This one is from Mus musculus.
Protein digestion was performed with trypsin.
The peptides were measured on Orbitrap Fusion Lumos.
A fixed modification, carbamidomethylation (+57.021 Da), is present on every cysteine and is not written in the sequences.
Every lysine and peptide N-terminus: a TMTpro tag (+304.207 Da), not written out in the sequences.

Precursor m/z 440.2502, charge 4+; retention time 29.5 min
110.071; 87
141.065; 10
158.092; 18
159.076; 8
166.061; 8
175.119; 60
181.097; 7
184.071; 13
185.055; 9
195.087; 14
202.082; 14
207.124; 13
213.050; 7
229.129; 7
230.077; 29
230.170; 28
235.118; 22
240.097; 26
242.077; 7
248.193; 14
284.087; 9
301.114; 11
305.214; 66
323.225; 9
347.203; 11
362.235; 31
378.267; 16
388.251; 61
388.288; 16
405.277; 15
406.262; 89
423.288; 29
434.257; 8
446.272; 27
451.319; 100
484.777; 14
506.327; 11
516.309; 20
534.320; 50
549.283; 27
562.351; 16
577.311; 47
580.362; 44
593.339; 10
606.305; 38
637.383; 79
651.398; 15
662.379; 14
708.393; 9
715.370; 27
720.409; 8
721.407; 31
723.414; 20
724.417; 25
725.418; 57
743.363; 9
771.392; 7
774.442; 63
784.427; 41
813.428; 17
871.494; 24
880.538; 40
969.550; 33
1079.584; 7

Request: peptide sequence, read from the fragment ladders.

Since the precursor at m/z 440.2502 has charge 4+, its neutral mass is 1756.972 Da.

From a start of water plus a proton (19.018), the y ions read from the C-terminal end:
y1 451.319: +432.301 = K(+304.21)
y2 580.362: +129.043 = E
y3 637.383: +57.021 = G
y4 774.442: +137.059 = H
y5 871.494: +97.052 = P
From the final y ion to the full peptide (MH+): 886.48 = an open gap

b series, read from the N-terminus, beginning at a proton (1.007):
b1 406.262: +405.255 = T with the terminal +304.21
b2 534.320: +128.058 = Q
b3 662.379: +128.059 = Q

The complement of y 871.494 lies 225.11 from b 662.379: a gap that fits P + Q (order open)

These steps get as far as TQQ{225.11}PHGEK, leaving the gaps open.

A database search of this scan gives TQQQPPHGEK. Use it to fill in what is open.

Gap 225.11 -> QP (225.111)
The whole peptide comes to 1756.972 Da, against 1756.972 measured.

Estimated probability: 99%
Peak identities:
immonium H 110.07
whole tag 305.21
a1 378.27
b1 406.26
y1 451.32
y6^2 484.78
a2 506.33
b2-18 516.31
b2 534.32
y2-18 562.35
y2 580.36
y3 637.38
b3 662.38
y4 774.44
y5 871.49
y7-17 1079.58